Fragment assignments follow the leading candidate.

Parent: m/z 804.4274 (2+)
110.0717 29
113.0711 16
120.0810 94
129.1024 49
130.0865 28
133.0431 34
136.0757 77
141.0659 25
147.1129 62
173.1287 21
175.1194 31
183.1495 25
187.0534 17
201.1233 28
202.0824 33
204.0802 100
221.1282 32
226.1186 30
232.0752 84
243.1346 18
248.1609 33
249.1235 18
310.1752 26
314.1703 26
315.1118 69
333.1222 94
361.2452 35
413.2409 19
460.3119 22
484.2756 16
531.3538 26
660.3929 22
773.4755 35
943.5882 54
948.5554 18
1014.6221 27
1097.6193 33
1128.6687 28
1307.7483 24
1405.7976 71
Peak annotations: 147.11 y1; 248.16 y2; 361.25 y3; 460.31 y4; 531.35 y5; 660.39 y6; 773.48 y7; 943.59 y9; 1014.62 y10; 1128.67 y11; 232.08 b2; 333.12 b3; 129.10 y1-H2O; 130.09 y1-NH3; 315.11 b3-H2O; 133.04 a1; 204.08 a2; 221.13 int. TF-CO; 243.13 int. IE; 249.12 int. TF; 314.17 int. IEA; 413.24 int. GIIE; 120.08 F immonium
Candidates: {"C(cam)ATFNAGIIEAVLTK": "high, 99%"}
Monoisotopic mass: 1606.8389 Da
Precursor mass error: +0.9 ppm
Bond coverage: 12 of 14
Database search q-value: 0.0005
Precursor neutral mass: 1606.840 Da

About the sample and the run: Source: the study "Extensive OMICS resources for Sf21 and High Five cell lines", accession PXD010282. Species in the dataset: Spodoptera frugiperda and Trichoplusia ni. Recorded for this sample: strain: Sf21; material: cells; extract: tryptic peptides, high pH reversed-phase prefractionated; method: MaxQuant Andromeda peak list, HCD FTMS. The digest was prepared with trypsin. Fragment peaks have been charge-reduced to 1+ wherever their charge could be determined.